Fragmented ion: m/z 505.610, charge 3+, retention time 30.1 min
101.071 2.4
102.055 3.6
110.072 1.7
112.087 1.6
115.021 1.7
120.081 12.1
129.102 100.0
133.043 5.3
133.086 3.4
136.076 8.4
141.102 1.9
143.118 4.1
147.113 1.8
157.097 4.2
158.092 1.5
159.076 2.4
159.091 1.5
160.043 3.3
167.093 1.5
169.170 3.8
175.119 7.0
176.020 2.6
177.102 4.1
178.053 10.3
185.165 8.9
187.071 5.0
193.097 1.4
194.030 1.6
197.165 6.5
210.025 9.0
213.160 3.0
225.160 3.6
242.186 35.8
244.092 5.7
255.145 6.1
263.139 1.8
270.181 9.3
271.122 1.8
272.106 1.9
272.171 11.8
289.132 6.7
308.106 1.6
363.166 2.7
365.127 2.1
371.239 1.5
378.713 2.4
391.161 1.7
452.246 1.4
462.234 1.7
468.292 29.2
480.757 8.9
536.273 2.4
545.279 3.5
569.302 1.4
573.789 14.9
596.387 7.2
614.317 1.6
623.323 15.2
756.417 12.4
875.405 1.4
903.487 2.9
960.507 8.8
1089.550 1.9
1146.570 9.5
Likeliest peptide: (+57.02)-VLVGEGFC(+57.02)KPVPR
ID confidence: 0.85
Alternatives: none of these (confidence 0.15)
Formula: C68H111N19O18S
Share of listed intensity explained: 80%
Order not fixed by the main ion series: none
Ions assigned: 102.06 (imm. E); 112.09 (imm. R-NH3); 120.08 (imm. F); 129.10 (a1); 133.04 (imm. C(cam)); 157.10 (b1); 158.09 (y1-NH3); 159.08 (int. GE-CO); 175.12 (y1); 185.17 (int. LV-CO); 187.07 (int. GE); 213.16 (int. LV); 242.19 (a2); 244.09 (int. GEG); 255.15 (y2-NH3); 270.18 (b2); 272.17 (y2); 289.13 (int. C(+57.02)K); 308.11 (int. FC(+57.02)); 365.13 (int. GFC(+57.02)); 371.24 (y3); 378.71 (y6²⁺); 391.16 (int. GEGF); 452.25 (y7²⁺); 468.29 (y4); 480.76 (y8²⁺); 536.27 (y9-H2O²⁺); 545.28 (y9²⁺); 573.79 (y10²⁺); 596.39 (y5); 614.32 (y11-H2O²⁺); 623.32 (y11²⁺); 756.42 (y6); 903.49 (y7); 960.51 (y8); 1089.55 (y9); 1146.57 (y10)

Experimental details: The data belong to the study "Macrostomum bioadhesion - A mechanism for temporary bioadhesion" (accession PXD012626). Sample source (organism): Macrostomum lignano. Recorded for this sample: strain: DV1; material: adhesive footprints. enzyme=trypsin. Mass spectrometer: Q Exactive. Fragmentation method: HCD.